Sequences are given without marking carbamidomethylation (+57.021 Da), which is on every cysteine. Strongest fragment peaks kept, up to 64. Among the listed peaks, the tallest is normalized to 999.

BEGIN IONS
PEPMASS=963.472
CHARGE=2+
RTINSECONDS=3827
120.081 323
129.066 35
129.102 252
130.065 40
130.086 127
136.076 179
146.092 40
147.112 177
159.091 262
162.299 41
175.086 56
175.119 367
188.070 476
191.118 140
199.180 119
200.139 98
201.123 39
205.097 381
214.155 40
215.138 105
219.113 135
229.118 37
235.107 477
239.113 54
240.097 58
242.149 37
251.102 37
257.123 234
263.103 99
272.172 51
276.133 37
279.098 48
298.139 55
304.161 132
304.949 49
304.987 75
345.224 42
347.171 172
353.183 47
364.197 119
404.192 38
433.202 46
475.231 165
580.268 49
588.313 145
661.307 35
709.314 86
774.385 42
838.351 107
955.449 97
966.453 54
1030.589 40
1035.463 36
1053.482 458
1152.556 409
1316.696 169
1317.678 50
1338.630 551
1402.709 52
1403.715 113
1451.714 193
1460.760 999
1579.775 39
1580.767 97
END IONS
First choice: AFQQLWVSKEEFEER (very high, 99%)
Modified residues: none | Molecular formula: C88H128N22O27 | Monoisotopic mass: 1924.9319 Da | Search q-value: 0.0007 | Source protein: Actin-like protein 7B (Actl7b, Q9QY83) | Peptide ends: one end was not made by the enzyme
Labelled peaks: 120.081 -> immonium F | 159.091 -> immonium W | 175.119 -> y1 | 191.118 -> a2 | 214.155 -> QL-CO internal | 219.113 -> b2 | 242.149 -> QL internal | 257.123 -> QQ internal | 276.133 -> FQ internal | 304.161 -> y2 | 347.171 -> b3 | 404.192 -> FQQ internal | 433.202 -> y3 | 475.231 -> b4 | 580.268 -> y4 | 588.313 -> b5 | 661.307 -> y10-NH3²⁺ | 709.314 -> y5 | 774.385 -> b6 | 838.351 -> y6 | 966.453 -> y7 | 1035.463 -> y8-H2O | 1053.482 -> y8 | 1152.556 -> y9 | 1338.630 -> y10 | 1451.714 -> y11 | 1579.775 -> y12

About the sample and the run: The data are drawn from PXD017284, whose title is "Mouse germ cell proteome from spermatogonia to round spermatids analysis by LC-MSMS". The analysed material came from Mus musculus. Sample conditions: material: male germ cells; time: round spermatids; fraction: fraction 1. Protease for the digest: trypsin. Spectra from Q Exactive HF, fragmentation method HCD.